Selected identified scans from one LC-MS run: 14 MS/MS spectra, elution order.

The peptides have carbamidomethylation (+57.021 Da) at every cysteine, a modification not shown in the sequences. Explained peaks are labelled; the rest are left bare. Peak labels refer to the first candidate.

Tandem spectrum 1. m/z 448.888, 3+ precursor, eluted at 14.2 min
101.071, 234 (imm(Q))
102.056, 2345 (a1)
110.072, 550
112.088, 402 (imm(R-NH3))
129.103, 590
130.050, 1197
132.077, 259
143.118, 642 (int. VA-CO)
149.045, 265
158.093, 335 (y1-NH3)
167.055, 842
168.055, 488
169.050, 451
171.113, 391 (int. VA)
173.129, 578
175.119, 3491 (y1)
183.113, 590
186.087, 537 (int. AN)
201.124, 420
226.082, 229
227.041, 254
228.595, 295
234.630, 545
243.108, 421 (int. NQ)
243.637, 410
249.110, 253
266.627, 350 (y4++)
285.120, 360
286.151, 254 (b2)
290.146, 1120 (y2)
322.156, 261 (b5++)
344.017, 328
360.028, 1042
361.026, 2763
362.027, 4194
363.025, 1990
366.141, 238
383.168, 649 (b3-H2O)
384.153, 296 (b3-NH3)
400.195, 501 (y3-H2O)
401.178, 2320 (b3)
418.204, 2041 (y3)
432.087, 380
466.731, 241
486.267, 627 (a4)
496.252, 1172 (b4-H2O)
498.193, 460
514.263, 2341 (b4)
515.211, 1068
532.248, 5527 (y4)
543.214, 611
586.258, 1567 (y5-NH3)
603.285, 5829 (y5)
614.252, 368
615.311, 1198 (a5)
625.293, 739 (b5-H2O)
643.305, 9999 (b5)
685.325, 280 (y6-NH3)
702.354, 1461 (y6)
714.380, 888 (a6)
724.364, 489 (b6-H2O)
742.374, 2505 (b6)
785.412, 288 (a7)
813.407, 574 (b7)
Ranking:
* ERDIEVANQDR 0.99
Calculated mass: 1343.6430 Da
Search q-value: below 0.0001
Source protein: Band 7 protein (Pden_4673, A1BB40)
Residues the ladder does not order: E1-R2

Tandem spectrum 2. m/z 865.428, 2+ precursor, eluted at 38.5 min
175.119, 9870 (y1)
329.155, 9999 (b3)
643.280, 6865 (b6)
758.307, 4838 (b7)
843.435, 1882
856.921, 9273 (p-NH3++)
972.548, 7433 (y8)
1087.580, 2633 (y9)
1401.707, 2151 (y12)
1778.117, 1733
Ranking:
* RGDQADDLVQQTVER 0.90
Calculated mass: 1728.8391 Da
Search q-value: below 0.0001
Source protein: RNA polymerase, sigma-24 subunit, ECF subfamily (Pden_4558, A1BAS7)
Residues the ladder does not order: R1-D3, Q4-D6, L8-E14

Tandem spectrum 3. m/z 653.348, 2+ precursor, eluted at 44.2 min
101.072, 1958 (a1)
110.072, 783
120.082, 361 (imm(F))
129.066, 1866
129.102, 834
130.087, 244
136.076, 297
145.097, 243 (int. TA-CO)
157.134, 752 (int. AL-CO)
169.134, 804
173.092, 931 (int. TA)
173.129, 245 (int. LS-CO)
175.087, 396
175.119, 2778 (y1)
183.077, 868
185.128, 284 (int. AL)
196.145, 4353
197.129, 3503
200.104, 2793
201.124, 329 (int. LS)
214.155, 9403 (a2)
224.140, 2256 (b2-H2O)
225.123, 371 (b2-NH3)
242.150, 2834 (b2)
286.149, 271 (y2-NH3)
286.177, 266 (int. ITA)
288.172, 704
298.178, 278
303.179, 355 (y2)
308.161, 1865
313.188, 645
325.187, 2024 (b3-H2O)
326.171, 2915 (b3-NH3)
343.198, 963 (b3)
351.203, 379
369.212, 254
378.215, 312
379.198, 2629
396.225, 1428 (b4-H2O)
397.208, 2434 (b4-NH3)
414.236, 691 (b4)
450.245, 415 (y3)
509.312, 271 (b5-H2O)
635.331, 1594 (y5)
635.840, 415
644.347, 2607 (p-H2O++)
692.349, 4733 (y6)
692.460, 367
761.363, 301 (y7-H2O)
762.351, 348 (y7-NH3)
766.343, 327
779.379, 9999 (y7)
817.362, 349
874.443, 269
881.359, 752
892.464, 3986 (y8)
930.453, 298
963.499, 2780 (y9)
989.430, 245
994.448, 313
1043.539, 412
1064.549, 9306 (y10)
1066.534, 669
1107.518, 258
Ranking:
* QITALSGGQFQR 0.99
Calculated mass: 1304.6837 Da
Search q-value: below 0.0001
Source protein: Zinc import ATP-binding protein ZnuC (znuC, A1B9K8)
Residues the ladder does not order: Q1-I2, G8-Q9

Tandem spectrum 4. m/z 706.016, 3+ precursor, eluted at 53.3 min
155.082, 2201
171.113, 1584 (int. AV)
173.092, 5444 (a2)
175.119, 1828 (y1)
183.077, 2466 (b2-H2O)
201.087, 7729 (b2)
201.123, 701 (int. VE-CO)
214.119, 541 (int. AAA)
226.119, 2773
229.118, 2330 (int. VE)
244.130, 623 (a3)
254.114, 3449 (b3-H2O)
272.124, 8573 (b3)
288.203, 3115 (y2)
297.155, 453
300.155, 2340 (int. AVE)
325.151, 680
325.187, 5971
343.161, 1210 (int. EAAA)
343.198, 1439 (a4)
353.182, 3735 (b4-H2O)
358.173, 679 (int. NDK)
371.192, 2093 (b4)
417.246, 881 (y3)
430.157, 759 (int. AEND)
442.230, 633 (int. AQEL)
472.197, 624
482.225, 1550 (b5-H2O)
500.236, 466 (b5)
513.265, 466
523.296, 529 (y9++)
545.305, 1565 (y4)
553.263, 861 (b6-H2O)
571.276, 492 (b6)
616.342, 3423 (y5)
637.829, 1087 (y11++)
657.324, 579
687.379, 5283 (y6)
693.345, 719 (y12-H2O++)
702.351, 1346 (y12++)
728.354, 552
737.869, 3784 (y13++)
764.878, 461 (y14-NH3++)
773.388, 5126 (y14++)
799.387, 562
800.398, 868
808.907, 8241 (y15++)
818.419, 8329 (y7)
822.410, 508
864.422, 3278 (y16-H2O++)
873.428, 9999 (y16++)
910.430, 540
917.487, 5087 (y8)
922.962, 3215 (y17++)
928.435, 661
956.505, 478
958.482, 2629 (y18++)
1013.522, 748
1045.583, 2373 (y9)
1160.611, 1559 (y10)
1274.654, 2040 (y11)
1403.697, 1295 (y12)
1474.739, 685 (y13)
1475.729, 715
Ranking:
* EAAVEAAAENDKVMAAQELR 0.99
Calculated mass: 2115.0266 Da
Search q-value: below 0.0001
Source protein: Toxic anion resistance family protein (Pden_2951, A1B691)
Residues the ladder does not order: E1-A2

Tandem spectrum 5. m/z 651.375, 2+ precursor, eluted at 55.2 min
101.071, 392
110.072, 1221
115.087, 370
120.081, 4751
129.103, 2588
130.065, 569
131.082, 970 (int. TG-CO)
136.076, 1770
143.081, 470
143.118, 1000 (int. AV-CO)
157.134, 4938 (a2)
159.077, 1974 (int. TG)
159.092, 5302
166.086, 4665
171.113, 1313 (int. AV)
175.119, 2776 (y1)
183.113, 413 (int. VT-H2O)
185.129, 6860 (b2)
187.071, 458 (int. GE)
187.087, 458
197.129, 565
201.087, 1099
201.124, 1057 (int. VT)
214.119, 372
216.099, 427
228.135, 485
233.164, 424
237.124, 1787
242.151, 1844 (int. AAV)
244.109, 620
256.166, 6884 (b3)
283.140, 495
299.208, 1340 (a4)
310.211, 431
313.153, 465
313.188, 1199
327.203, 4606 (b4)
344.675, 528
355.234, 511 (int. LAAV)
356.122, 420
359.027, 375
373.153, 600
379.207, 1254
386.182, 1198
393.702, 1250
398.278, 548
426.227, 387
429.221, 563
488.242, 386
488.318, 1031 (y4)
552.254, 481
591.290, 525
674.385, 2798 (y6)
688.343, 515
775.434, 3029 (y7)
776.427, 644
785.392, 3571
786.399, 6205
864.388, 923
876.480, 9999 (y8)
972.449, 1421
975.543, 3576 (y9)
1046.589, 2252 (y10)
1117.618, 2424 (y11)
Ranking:
* ALAAVTTGETVIR 0.99
Calculated mass: 1300.7351 Da
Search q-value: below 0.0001
Source protein: Protein nucleotidyltransferase YdiU (ydiU, A1B9D0)
Residues the ladder does not order: A1-L2, G8-E9, T10-I12
Looks chimeric with: AAWGEPPPDGFR, 2+, precursor 650.31. Ions: 143.081 -> b2, 379.207 -> y3, 386.182 -> b4, 591.290 -> y5, 688.343 -> y6, 785.392 -> y7

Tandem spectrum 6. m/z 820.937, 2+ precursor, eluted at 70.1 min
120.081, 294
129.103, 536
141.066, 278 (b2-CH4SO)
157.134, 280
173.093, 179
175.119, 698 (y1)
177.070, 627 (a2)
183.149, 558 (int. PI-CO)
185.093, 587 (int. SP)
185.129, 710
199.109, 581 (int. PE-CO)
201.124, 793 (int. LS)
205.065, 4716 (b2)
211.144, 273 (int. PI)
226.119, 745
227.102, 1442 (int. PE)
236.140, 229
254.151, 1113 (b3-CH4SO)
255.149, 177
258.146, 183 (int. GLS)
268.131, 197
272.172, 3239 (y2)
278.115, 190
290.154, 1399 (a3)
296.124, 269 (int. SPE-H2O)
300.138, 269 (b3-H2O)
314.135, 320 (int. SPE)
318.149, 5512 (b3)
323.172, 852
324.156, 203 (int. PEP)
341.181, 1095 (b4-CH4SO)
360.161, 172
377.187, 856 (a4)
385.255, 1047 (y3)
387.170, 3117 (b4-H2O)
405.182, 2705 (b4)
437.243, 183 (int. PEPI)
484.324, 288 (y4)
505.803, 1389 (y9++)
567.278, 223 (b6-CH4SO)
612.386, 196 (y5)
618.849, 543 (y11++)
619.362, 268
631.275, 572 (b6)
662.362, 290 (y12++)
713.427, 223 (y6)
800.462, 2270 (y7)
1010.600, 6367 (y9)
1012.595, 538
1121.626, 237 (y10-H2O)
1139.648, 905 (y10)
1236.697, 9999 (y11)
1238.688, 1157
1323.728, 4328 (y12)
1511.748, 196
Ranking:
* M[Oxidation]GLSPEPISTQVIPR 0.99
Calculated mass: 1639.8603 Da
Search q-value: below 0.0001
Source protein: Adenylosuccinate lyase (Pden_4463, A1BAI3)
Residues the ladder does not order: M1-G2, P7-I8

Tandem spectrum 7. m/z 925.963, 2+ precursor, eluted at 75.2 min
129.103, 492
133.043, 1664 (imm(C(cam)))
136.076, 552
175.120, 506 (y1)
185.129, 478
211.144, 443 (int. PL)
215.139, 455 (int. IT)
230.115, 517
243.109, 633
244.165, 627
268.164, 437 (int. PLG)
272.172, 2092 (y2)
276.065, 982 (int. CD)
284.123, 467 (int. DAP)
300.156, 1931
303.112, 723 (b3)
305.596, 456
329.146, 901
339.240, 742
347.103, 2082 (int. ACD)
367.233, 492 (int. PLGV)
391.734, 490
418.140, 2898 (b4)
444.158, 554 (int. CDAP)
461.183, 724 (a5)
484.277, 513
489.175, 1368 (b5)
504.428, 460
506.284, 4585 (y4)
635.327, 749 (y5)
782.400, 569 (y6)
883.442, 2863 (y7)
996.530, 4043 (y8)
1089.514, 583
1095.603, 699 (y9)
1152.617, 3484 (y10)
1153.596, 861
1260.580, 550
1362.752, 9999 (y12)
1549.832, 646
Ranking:
* AACDAPLGVITFEPHPR 0.99
Calculated mass: 1849.9145 Da
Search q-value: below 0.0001
Source protein: Riboflavin biosynthesis protein (Pden_3662, A1B885)
Residues the ladder does not order: A1-C3, P6-L7, P14-H15

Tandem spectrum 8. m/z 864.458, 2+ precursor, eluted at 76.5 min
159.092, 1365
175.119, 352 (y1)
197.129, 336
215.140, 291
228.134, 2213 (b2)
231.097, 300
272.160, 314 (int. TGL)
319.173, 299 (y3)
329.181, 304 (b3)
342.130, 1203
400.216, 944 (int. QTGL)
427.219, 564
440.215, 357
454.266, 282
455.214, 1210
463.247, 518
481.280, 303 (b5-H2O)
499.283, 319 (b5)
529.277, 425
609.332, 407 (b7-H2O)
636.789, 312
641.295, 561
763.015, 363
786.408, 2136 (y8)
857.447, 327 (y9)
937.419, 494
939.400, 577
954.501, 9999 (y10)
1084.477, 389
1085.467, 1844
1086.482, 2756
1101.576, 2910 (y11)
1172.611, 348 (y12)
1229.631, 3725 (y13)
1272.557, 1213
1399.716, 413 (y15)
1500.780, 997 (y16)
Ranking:
* VQTGLGAFPAPGLAEGSR 0.99
Calculated mass: 1726.9002 Da
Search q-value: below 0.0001
Source protein: ABC transporter related protein (Pden_4448, A1BAG8)
Residues the ladder does not order: V1-Q2, G4-L5, P11-E15, G16-S17

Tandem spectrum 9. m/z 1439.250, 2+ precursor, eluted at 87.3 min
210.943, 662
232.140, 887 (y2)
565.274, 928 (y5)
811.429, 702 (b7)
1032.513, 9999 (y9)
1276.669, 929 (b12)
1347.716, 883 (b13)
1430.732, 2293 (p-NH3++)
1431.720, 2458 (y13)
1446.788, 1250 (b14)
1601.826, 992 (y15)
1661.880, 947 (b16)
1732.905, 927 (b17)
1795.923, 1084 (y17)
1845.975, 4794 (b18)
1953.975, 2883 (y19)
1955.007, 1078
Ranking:
* IALQEQQLGTGHAVSQALPQLEGFEGR 0.90
Calculated mass: 2876.4781 Da
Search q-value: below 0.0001
Source protein: Bifunctional protein GlmU (glmU, A1AZN6)
Residues the ladder does not order: I1-Q7, G9-T10, G11-H12, S15-Q16, P19-E22, G23-E25, G26-R27

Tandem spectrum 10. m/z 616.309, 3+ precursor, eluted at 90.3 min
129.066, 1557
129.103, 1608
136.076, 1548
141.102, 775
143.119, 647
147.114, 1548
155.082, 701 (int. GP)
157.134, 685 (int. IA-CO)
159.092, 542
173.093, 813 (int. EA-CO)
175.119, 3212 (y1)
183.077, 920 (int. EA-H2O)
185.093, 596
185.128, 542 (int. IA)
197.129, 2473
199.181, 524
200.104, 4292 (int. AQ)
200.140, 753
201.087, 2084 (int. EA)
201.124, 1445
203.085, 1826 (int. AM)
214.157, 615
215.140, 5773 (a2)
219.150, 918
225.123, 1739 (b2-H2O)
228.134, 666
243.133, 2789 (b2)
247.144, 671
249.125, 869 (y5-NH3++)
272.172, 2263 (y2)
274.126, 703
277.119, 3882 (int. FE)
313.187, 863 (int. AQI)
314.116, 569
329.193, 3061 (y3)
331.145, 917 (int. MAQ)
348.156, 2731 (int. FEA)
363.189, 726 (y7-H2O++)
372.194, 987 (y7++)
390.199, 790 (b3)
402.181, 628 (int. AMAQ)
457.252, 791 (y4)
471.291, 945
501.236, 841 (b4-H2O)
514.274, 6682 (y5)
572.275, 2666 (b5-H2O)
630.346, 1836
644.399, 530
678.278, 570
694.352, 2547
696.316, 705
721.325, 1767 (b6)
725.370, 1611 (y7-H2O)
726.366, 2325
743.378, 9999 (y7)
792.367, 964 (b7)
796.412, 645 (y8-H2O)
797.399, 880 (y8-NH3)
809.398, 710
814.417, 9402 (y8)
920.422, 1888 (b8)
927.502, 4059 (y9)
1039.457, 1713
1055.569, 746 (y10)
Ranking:
* ELFEAMAQIAQTGQGPR 0.99
Calculated mass: 1845.9043 Da
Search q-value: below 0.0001
Source protein: Redoxin domain protein (Pden_4022, A1B994)
Residues the ladder does not order: E1-L2, E4-M6, Q11-T12

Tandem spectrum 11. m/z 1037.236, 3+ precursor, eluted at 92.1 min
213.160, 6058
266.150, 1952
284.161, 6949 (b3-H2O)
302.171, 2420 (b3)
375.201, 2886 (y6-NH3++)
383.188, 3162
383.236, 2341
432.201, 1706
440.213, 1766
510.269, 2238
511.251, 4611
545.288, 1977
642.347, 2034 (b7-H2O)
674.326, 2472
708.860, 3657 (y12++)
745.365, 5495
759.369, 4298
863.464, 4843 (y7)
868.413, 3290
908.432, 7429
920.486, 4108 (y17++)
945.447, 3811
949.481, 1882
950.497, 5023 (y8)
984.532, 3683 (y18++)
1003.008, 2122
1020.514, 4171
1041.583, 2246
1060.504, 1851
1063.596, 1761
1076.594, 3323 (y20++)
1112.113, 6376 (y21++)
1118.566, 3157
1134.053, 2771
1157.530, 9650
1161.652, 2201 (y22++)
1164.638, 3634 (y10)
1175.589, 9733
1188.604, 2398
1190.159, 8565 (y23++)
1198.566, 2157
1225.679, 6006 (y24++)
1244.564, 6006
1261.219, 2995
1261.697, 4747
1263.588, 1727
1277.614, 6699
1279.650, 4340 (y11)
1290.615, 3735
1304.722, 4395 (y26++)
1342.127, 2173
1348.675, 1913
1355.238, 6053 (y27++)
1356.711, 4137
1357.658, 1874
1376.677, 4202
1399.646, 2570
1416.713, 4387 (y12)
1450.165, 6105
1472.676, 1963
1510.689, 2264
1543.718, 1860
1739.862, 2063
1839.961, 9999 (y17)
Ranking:
* LSTVTSAAGVAALKPAAAIHDTLSPVYETVR 0.99
Calculated mass: 3108.6819 Da
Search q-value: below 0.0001
Source protein: Uroporphyrinogen decarboxylase (hemE, A1B852)
Residues the ladder does not order: L1-T3, S6-A7, A12-L13, P15-I19, T22-L23, P25-R31
Looks chimeric with: LVTDEGTEFDRLPQGYDGPIYAEICPR, 3+, precursor 1037.83. Ions: 213.160 -> b2, 432.201 -> y3, 545.288 -> y4, 674.326 -> y5, 745.365 -> y6, 908.432 -> y7, 1118.566 -> y9, 1175.589 -> y10, 1263.588 -> b11, 1290.615 -> y11, 1376.677 -> b12

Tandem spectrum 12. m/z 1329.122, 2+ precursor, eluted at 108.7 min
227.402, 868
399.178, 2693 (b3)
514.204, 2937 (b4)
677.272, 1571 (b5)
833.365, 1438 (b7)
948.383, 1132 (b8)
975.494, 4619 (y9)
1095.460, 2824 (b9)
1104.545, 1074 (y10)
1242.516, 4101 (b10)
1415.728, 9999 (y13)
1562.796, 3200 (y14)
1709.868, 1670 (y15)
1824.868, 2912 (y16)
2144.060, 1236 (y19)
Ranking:
* FNHDYGVDFFPITEPMIEGTATR 0.90
Calculated mass: 2656.2268 Da
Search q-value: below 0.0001
Source protein: Tryptophan--tRNA ligase (trpS, A1B925)
Residues the ladder does not order: F1-H3, G6-V7, P11-T13, P15-R23

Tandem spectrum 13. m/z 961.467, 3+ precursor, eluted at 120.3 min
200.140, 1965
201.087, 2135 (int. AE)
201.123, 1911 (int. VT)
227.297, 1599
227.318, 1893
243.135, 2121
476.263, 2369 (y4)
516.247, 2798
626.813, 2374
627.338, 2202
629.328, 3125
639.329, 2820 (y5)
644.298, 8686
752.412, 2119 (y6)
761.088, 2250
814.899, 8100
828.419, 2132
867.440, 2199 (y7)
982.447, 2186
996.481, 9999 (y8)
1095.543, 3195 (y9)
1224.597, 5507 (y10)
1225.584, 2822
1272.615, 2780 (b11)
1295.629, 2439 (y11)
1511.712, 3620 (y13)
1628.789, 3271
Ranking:
* LRQDWTAGCIAVTDAEVEDIYAMVR 0.90
Calculated mass: 2881.3739 Da
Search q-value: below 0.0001
Source protein: ErfK/YbiS/YcfS/YnhG family protein (Pden_4043, A1B9B5)
Residues the ladder does not order: L1-A11, T13-D14, A22-R25

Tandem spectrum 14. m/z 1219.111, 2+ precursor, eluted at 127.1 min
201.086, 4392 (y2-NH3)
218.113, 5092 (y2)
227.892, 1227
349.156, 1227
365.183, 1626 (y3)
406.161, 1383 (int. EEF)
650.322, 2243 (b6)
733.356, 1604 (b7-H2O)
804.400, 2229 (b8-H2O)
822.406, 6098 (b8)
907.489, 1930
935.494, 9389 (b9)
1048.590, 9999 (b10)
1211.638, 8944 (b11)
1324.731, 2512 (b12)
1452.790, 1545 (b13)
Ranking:
* INHGDLTALLYLQGYAAEEFAQ 0.90
Calculated mass: 2436.1961 Da
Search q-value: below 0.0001
Source protein: Phosphoserine phosphatase (Pden_0812, A1B080)
Residues the ladder does not order: I1-L6, T7-A8, G14-E19, A21-Q22

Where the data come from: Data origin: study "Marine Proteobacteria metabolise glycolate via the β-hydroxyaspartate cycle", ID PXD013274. The sample comes from Paracoccus denitrificans PD1222. Mid-exponential cells in minimal medium with succinate or glycolate; SDS lysis with heat and sonication, TCEP reduction, iodoacetamide alkylation, SP3 cleanup, trypsin digestion, C18 desalting; LC-MS/MS on Q Exactive. Experimental condition: strain: PD1222; material: cells; time: mid-exponential phase; extract: SDS lysate, tryptic peptides (SP3). Cleavage enzyme: trypsin. MS used: Q Exactive.